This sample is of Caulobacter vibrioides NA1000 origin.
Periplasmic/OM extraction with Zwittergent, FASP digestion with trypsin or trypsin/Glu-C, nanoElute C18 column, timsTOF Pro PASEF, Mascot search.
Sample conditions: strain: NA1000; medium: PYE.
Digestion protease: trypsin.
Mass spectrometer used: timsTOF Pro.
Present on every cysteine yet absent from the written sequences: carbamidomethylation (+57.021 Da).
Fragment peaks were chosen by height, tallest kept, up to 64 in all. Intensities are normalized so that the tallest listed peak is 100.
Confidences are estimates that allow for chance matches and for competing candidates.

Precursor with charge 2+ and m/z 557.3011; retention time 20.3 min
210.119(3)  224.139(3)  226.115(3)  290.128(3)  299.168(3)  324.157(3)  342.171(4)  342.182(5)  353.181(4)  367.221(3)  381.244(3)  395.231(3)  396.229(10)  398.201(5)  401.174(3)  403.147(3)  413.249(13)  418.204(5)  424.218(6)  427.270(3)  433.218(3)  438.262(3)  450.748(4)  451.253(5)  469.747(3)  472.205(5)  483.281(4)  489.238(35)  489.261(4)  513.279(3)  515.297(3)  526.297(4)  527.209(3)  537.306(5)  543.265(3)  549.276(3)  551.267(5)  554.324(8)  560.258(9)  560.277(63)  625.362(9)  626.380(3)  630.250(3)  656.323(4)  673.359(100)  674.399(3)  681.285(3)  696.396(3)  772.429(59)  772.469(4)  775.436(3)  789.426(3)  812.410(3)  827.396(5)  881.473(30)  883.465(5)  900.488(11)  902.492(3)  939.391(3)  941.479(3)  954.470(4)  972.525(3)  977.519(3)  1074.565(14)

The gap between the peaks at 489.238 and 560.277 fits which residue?
Gap of 71.039 observed, consistent with residue mass 71.037 for alanine (A).

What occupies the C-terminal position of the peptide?
Arginine (R).

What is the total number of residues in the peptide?
It has 11 residues.

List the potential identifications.
AAAQVLAAQDR - secure

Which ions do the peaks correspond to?
int AQV: 299.168
b4: 342.182
y3-17: 401.174
y3: 418.204
b5-17: 424.218
y8^2: 450.748
y4: 489.238
y10-17^2: 513.279
b6-17: 537.306
b6: 554.324
y5: 560.277
b7: 625.362
y6-17: 656.323
y6: 673.359
b8: 696.396
y7: 772.429
y8-17: 883.465
y8: 900.488